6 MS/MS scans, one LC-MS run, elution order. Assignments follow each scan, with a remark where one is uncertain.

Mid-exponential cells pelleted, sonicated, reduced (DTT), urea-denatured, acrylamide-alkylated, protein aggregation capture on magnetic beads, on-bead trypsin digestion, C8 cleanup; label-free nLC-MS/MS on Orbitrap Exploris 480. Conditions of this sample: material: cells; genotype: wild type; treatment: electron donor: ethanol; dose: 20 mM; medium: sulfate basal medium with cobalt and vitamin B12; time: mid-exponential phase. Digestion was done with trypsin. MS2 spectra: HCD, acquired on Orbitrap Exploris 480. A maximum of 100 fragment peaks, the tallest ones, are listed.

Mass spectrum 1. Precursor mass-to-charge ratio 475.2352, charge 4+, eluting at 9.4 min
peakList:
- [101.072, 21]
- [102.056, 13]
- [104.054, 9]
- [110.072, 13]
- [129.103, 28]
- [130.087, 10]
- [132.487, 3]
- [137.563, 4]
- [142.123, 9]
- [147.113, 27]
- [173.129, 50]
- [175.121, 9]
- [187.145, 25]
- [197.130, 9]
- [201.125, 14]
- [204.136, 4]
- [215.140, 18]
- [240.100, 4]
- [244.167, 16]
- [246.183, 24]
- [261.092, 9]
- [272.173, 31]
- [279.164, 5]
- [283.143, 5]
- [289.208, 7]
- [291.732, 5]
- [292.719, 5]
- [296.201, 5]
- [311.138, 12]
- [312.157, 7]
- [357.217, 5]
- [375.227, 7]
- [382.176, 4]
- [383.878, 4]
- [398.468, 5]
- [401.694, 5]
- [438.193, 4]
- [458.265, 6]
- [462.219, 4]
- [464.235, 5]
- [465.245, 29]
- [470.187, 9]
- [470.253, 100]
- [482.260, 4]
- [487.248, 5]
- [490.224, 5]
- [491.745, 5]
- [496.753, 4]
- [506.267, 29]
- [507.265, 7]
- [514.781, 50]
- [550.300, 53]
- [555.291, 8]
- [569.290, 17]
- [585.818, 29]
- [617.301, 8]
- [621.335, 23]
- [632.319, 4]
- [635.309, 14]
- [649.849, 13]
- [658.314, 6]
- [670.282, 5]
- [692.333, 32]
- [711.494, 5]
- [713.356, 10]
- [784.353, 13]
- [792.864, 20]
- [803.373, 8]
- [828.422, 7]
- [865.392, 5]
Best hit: ITVGSAHHSTSQGEMEVK (prob. 99%)
Peak annotations:
immonium Q 101.072
immonium E 102.056
immonium M 104.054
immonium H 110.072
y1-H2O 129.103
y1-NH3 130.087
y1 147.113
a2 187.145
b2-H2O 197.130
b2 215.140
y2 246.183
b3-H2O 296.201
y3-H2O 357.217
y3 375.227
y7-H2O 2+ 401.694
b5 458.265
b10-H2O 2+ 487.248
y4 506.267
y5-H2O 617.301
b13 2+ 632.319
y5 635.309
y6 692.333
y15-NH3 2+ 784.353
y15 2+ 792.864
y7-NH3 803.373

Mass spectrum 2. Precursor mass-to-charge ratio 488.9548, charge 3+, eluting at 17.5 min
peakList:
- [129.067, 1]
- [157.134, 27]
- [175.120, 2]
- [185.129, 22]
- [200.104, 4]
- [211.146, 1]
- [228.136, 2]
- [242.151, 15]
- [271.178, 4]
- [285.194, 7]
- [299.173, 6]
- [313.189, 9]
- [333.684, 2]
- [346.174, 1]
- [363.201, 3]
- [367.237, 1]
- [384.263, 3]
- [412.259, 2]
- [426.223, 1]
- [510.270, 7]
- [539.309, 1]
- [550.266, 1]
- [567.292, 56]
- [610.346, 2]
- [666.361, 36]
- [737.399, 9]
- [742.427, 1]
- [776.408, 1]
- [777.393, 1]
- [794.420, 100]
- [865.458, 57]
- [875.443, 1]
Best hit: RLGSLGASIAIGHGR (prob. 90%)
Peak annotations:
y1 175.120
b8-NH3 2+ 363.201
y4 426.223
y5 539.309
y6 610.346
b8 742.427
Probably mixed in: IAGAVGFSTR/2 at m/z 489.77, with b2 185.129, b3 242.151, b4 313.189, b5 412.259, y4 510.270, y5 567.292, y6 666.361, y7 737.399, y8 794.420, y9 865.458

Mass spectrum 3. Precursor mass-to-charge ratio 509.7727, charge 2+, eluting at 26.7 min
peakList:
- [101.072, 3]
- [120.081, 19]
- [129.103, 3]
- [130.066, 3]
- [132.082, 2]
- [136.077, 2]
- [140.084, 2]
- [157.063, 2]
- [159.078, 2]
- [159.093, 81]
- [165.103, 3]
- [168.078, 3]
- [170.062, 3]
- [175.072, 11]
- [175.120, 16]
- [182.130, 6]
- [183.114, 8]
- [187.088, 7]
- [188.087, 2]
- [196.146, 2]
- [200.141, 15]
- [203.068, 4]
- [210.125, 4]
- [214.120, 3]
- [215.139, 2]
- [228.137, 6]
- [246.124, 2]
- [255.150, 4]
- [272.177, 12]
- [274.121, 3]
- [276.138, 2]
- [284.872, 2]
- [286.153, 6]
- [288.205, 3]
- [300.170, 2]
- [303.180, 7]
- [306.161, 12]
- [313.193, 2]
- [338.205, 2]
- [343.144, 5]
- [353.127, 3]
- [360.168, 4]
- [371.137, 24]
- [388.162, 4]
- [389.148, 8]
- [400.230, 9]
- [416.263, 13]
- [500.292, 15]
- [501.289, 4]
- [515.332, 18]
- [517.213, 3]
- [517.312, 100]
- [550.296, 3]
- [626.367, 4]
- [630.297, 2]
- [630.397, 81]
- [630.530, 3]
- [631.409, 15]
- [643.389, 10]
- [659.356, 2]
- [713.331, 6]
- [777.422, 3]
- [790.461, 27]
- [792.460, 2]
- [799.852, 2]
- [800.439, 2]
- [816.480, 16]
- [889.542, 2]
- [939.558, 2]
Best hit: DSWITIQR (prob. 99%)
Peak annotations:
immonium Q 101.072
immonium W 159.093
a2 175.072
y1 175.120
b2 203.068
int. IT 215.139
int. SW-CO 246.124
int. WI-CO 272.177
int. SW 274.121
y2-NH3 286.153
int. WI 300.170
y2 303.180
b3-H2O 371.137
b3 389.148
y6-NH3 2+ 400.230
y3 416.263
y4 517.312
y5 630.397
y6 816.480

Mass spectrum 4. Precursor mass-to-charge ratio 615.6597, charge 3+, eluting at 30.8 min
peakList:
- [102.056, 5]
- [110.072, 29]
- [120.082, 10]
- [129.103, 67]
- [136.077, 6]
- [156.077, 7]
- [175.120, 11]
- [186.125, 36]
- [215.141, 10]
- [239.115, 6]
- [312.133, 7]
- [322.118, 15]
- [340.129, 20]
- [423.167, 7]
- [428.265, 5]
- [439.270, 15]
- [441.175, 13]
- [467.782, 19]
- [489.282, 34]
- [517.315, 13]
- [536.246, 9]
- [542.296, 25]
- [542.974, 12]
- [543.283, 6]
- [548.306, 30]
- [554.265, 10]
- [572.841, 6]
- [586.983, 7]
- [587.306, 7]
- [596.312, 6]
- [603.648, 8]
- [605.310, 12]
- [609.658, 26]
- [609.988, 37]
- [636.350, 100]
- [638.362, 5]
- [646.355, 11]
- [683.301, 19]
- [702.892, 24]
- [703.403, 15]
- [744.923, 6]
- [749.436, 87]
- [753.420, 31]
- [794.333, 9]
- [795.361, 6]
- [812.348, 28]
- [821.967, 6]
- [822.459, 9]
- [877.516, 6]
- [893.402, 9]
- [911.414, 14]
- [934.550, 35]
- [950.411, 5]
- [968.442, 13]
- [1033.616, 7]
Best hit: SDHTLEEVGKLFNVTR (prob. 99%)
Peak annotations:
immonium E 102.056
immonium H 110.072
immonium F 120.082
y1 175.120
int. GK 186.125
int. TL 215.141
int. HT 239.115
a3 312.133
b3-H2O 322.118
b3 340.129
b4-H2O 423.167
y7 2+ 439.270
b4 441.175
y8 2+ 467.782
y4 489.282
y9 2+ 517.315
b5-H2O 536.246
y14 3+ 548.306
b5 554.265
b11-H2O 2+ 596.312
b11 2+ 605.310
prec-H2O 3+ 609.658
prec-NH3 3+ 609.988
y5 636.350
y11 2+ 646.355
b6 683.301
y12 2+ 702.892
y6 749.436
y13 2+ 753.420
b7-H2O 794.333
b7 812.348
y7 877.516
b8-H2O 893.402
b8 911.414
y8 934.550
b9-H2O 950.411
b9 968.442
y9 1033.616

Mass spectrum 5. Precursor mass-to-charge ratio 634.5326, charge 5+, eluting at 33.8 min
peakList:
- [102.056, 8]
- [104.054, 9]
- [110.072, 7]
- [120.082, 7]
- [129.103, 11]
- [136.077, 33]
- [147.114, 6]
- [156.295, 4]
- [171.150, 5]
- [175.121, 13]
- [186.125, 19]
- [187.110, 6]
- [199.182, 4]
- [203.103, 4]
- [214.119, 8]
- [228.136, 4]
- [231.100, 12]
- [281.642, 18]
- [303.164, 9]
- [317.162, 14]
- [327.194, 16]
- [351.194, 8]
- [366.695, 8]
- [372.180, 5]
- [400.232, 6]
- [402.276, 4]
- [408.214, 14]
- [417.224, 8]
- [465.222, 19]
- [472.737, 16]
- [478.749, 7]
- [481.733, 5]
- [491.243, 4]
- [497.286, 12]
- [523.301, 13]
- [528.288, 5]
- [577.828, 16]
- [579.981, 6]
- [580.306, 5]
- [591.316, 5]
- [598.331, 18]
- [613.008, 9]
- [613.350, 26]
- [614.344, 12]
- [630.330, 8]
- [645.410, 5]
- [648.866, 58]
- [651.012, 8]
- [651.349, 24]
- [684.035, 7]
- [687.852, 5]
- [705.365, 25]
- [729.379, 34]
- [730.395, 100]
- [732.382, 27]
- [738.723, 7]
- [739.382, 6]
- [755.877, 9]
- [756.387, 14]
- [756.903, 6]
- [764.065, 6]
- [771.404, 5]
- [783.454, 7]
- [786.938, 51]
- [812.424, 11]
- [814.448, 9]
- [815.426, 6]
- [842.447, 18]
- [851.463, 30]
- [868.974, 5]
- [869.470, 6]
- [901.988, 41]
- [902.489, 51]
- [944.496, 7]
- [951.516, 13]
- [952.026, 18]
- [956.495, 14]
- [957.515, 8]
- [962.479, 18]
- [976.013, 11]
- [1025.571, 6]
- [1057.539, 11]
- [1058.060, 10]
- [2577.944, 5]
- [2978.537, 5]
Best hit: VVRQDMLNVYDVLLHDHVVM[+15.9949]MKDAALK (prob. 45%) / VVRQDMLNVYDVLLHDHVVMM[+15.9949]KDAALK (prob. 40%)
The doubt is over which residue is modified.
Peak annotations under the best match:
immonium M 104.054
immonium H 110.072
y1-H2O 129.103
immonium Y 136.077
y1 147.114
a2 171.150
y4 402.276
b8 2+ 478.749
b9 2+ 528.288
b5 598.331
y17 3+ 651.012
y18 3+ 705.365
b6 729.379
y13 2+ 755.877
y14 2+ 812.424
b7 842.447
y15 2+ 868.974
y15 2+ isotope 869.470
b8 956.495
y17 2+ 976.013
y18 2+ 1057.539

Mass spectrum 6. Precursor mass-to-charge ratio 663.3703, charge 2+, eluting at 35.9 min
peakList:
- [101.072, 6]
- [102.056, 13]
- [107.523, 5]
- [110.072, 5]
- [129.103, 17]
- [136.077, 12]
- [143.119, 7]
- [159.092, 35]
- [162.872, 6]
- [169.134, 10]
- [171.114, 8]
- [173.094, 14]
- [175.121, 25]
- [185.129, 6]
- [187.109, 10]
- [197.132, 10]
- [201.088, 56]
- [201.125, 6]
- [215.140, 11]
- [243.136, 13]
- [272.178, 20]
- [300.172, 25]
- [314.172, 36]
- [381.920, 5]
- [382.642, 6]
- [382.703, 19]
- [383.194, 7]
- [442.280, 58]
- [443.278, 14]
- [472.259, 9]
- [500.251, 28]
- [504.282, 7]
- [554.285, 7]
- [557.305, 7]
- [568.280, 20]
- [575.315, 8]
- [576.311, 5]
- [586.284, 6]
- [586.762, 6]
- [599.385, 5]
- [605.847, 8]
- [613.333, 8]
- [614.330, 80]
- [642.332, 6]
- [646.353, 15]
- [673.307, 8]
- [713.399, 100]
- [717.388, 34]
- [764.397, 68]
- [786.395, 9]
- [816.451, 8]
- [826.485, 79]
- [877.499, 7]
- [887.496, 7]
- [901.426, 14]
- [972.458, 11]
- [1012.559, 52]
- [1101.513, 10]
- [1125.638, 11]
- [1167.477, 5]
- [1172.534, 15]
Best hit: AELWLVGDGPLR (prob. 99%)
Peak annotations:
immonium E 102.056
immonium W 159.092
a2 173.094
y1 175.121
b2 201.088
int. EL-CO 215.140
int. EL 243.136
int. LW-CO 272.178
int. LW 300.172
b3 314.172
int. DGPL 383.194
y4 442.280
a4 472.259
b4 500.251
y5 557.305
b5 613.333
y6 614.330
y7 713.399
y8 826.485
y9 1012.559
y10 1125.638